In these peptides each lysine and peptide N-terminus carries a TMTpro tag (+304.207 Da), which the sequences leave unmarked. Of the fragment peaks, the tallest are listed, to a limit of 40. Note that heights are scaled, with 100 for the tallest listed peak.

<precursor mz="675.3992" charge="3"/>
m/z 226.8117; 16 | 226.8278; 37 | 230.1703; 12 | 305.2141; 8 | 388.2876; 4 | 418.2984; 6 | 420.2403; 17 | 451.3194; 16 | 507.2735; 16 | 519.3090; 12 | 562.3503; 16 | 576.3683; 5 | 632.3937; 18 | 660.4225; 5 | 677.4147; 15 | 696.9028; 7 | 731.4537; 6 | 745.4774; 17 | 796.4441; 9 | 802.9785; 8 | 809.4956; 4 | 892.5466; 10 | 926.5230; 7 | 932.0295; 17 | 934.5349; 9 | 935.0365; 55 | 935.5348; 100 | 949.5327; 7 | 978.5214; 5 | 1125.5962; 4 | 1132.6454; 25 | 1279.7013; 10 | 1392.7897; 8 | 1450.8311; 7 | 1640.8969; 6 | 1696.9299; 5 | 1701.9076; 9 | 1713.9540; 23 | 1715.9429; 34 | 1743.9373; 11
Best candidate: DVILFPAMRPQ(+0.98)K, 95%
Formula: C81[13C]14H156N18[15N]4O23S | Theoretical neutral mass: 2023.1785 Da | Precursor mass error: -1.4 ppm | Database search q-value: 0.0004 | Order not shown by the fragments: P6-R9, P10-Q11
Identified fragments: {"305.2141": "cleaved tag", "420.2403": "b1+", "451.3194": "y1+", "519.3090": "b2+", "562.3503": "y2-H2O+", "632.3937": "b3+", "677.4147": "y3+", "696.9028": "y9++", "745.4774": "b4+", "802.9785": "y11++", "892.5466": "b5+", "1132.6454": "y7+", "1392.7897": "y9+"}

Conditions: Cleavage enzyme: trypsin. Acquisition was done on Orbitrap Fusion Lumos.